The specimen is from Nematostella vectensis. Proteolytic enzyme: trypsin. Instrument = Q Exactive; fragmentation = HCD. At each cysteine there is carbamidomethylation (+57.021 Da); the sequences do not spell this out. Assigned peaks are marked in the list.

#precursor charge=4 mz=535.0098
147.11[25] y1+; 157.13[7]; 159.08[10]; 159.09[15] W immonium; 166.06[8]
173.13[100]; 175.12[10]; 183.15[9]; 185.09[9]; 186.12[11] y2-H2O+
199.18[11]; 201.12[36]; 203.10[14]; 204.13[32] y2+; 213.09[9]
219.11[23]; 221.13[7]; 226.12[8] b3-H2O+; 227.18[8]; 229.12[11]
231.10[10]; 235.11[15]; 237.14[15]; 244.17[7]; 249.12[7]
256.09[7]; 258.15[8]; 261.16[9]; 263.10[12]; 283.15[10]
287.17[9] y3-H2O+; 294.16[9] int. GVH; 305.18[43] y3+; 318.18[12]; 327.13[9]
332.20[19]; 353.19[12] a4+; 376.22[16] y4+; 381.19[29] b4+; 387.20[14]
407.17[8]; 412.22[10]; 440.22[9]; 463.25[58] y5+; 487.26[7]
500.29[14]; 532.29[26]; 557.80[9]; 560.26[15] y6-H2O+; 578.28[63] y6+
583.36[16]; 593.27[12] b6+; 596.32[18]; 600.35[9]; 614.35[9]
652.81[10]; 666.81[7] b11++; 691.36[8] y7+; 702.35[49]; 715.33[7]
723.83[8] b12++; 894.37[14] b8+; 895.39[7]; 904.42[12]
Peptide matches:
#1 SGVHPDWDKYFNIDSATGK	99%
Chemical formula: C96H137N25O31 | Calculated monoisotopic mass: 2135.9912 Da | Backbone bonds with an ion: 11 of 18 | Order not fixed by the main ion series: S1-H4, P5-D6, W7-D8, K9-F11